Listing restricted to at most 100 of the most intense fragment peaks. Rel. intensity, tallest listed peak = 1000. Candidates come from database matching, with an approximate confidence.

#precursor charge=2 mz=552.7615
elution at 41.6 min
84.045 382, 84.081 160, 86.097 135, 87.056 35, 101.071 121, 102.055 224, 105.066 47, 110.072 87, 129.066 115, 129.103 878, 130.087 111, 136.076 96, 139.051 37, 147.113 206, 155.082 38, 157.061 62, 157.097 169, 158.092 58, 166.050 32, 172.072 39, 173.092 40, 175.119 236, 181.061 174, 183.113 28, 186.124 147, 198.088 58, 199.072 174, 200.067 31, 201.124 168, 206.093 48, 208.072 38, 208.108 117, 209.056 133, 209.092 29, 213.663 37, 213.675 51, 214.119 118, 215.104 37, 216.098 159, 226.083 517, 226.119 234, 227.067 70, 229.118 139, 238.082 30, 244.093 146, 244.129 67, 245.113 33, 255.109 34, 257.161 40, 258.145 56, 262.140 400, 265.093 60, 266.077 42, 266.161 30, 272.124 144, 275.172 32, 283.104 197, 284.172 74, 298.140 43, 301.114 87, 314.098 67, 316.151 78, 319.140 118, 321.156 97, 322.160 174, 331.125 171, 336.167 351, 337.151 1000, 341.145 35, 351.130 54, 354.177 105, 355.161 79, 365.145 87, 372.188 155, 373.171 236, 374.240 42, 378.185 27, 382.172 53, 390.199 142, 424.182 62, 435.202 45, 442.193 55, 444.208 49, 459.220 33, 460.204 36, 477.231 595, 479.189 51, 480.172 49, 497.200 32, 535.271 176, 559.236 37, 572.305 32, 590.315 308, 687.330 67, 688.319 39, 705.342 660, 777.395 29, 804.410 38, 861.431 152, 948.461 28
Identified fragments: 147.11 is y1 +K, 262.14 is y2 +D, 390.20 is y3 +Q, 477.23 is y4 +S, 590.32 is y5 +L, 705.34 is y6 +D, 804.41 is y7 +V, 861.43 is y8 +G, 244.09 is b2 +EN, 301.11 is b3 +G, 129.10 is y1-H2O, 130.09 is y1-NH3, 244.13 is y2-H2O, 245.11 is y2-NH3, 372.19 is y3-H2O, 373.17 is y3-NH3, 459.22 is y4-H2O, 460.20 is y4-NH3, 572.31 is y5-H2O, 687.33 is y6-H2O, 688.32 is y6-NH3, 226.08 is b2-H2O, 227.07 is b2-NH3, 283.10 is b3-H2O, 382.17 is b4-H2O, 497.20 is b5-H2O, 102.06 is a1, 216.10 is a2, 272.12 is int(GVD), 298.14 is int(DLS-H2O), 316.15 is int(DLS), 331.13 is int(SQD), 444.21 is int(DLSQ), 84.05 is imm. E-H2O, 84.08 is imm. K-NH3, 86.10 is imm. L/I, 87.06 is imm. N, 101.07 is imm. Q
Match: ENGVDLSQDK
Estimated probability: 99%
Could also be: none close
Mods: none
Molecular formula: C44H73N13O20
Calculated monoisotopic mass: 1103.5095 Da
Error: -0.9 ppm
Bonds covered: 8 of 9
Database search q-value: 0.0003
From protein: Chaperone protein DnaK (dnaK, P45554)
Residues: 217-226
Organism: Staphylococcus aureus

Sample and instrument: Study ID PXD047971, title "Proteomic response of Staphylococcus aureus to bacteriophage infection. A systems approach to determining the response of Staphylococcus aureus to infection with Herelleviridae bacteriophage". This one is from Staphylococcus aureus. Conditions of this sample: strain: SA191REV (sequence type 239); material: cells; medium: LB. Proteins were cut into peptides with trypsin. The spectra were recorded on Q Exactive HF.